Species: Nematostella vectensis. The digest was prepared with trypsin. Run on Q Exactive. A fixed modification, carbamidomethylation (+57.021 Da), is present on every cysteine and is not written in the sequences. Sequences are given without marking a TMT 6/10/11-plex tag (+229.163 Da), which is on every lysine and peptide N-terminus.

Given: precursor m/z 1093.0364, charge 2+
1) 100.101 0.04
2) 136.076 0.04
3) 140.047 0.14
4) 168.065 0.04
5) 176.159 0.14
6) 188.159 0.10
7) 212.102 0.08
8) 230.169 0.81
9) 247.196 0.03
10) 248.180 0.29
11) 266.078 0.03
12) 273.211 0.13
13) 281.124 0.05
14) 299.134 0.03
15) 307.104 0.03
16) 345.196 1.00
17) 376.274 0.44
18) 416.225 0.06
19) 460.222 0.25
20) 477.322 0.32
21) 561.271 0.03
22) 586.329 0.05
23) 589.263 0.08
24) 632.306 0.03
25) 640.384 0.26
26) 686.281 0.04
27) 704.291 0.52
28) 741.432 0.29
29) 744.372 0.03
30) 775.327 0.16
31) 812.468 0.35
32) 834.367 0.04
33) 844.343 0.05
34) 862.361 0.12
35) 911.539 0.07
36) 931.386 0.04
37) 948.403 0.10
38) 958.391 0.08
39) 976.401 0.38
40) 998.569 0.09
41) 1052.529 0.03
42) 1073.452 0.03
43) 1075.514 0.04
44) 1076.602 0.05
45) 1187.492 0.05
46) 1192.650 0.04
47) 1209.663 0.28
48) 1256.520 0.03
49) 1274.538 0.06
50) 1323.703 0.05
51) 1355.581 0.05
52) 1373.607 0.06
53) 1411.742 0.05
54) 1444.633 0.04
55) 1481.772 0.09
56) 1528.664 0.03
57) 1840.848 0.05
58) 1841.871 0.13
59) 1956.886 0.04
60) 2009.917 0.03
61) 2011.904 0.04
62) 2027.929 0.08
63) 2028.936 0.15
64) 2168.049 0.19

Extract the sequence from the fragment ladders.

Precursor m/z 1093.0364 at 2+ works out to 2184.058 Da neutral mass.

y ladder as read from the C-terminus, with water plus a proton (19.018) as the base:
y1 376.274: +357.256 = K(+229.16)
y2 477.322: +101.048 = T
y3 640.384: +163.062 = Y
y4 741.432: +101.048 = T
y5 812.468: +71.036 = A
y6 911.539: +99.071 = V
y7 998.569: +87.030 = S
y9 1209.663: +211.094 = possibly N + P
y10 1323.703: +114.040 = N
y12 1481.772: +158.069 = possibly A + S, or G + T
Delta (MH+ - last y): 703.29 = an unresolved gap

b series, read from the N-terminus, starting from a proton (1.007):
b1 345.196: +344.189 = perhaps D, after taking off the terminal +229.16
b2 460.222: +115.026 = D
b3 589.263: +129.041 = E
b4 704.291: +115.028 = D
b5 775.327: +71.036 = A
b6 862.361: +87.034 = S
b7 976.401: +114.040 = N
b8 1073.452: +97.051 = P
b9 1187.492: +114.040 = N
b10 1274.538: +87.046 = S
b11 1373.607: +99.069 = V
b12 1444.633: +71.026 = A

What the steps support is (344.189 Da)DEDASNPNSVATYTK; they leave the rest open.

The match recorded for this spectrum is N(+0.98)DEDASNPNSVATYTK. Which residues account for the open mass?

Gap 344.189 -> (+229.16)-N(+0.98) (344.190)
Whole peptide: calculated 2184.059 Da, measured 2184.058.

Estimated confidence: 0.99
What each peak is: y1 at 376.274 | y2 at 477.322 | y3 at 640.384 | y4 at 741.432 | y5 at 812.468 | y6 at 911.539 | y7 at 998.569 | y9 at 1209.663 | y10 at 1323.703 | y12 at 1481.772 | b1 at 345.196 | b2 at 460.222 | b3 at 589.263 | b4 at 704.291 | b5 at 775.327 | b6 at 862.361 | b7 at 976.401 | b8 at 1073.452 | b9 at 1187.492 | b10 at 1274.538 | b11 at 1373.607 | b12 at 1444.633 | b4-H2O at 686.281 | b6-H2O at 844.343 | b7-H2O at 958.391 | b10-H2O at 1256.520 | b11-H2O at 1355.581 | b13-NH3 at 1528.664 | a3 at 561.271 | a6 at 834.367 | a7 at 948.403 | internal-NP at 212.102 | internal-SNP-H2O at 281.124 | internal-SNP at 299.134 | imm(Y) at 136.076 | intact tag at 230.169